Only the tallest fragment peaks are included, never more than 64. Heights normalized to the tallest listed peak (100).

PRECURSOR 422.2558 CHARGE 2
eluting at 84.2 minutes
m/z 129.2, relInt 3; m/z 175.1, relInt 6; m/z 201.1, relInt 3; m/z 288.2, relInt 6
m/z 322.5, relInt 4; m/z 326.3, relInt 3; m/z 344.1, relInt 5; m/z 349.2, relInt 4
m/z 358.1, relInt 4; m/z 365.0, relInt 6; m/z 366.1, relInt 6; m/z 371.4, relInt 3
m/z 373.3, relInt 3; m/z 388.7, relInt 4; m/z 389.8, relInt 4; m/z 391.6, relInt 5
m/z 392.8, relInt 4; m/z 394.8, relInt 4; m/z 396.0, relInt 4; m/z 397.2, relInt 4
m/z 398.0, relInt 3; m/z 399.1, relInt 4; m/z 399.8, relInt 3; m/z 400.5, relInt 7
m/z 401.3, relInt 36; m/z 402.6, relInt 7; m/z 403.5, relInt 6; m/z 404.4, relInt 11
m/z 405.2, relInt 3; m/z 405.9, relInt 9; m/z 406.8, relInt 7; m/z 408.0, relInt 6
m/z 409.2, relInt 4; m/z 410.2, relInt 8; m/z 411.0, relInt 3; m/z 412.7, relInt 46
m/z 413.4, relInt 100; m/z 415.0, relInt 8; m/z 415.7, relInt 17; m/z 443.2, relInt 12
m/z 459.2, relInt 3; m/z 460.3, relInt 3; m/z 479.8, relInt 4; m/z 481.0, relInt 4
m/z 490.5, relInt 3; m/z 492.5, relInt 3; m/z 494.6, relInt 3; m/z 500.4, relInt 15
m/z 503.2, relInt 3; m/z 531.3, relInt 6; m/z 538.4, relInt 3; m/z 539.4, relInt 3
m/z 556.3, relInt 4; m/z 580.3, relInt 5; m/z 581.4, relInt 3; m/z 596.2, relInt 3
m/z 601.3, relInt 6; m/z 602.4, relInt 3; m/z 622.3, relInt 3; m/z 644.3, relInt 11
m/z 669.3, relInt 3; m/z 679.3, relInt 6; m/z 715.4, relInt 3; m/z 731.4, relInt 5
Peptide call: AGNTVIIR, 99%
PTMs: none
Elemental formula: C36H66N12O11
Matched intensity: 40%
Backbone bonds with an ion: 6 of 7
Protein: Single-stranded DNA binding protein Ssb-like OB fold domain-containing protein (KIW84_015411, A0A9D5H0C7)
Protein positions: 93-100
Measured neutral mass: 842.497 Da
Ions assigned:
175.1 y1+
288.2 y2+
344.1 b4+
401.3 y3+
413.4 p-H2O++
443.2 b5+
500.4 y4+
556.3 b6+
601.3 y5+
602.4 y5+ 13C
669.3 b7+
715.4 y6+

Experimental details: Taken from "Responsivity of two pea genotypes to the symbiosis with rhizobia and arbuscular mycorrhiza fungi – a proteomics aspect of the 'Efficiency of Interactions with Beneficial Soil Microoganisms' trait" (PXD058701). Origin (species): Lathyrus oleraceus. The enzyme used for digestion was trypsin. Instrument: LTQ Orbitrap; fragmentation: CID. Fragment tolerance: 0.5 m/z.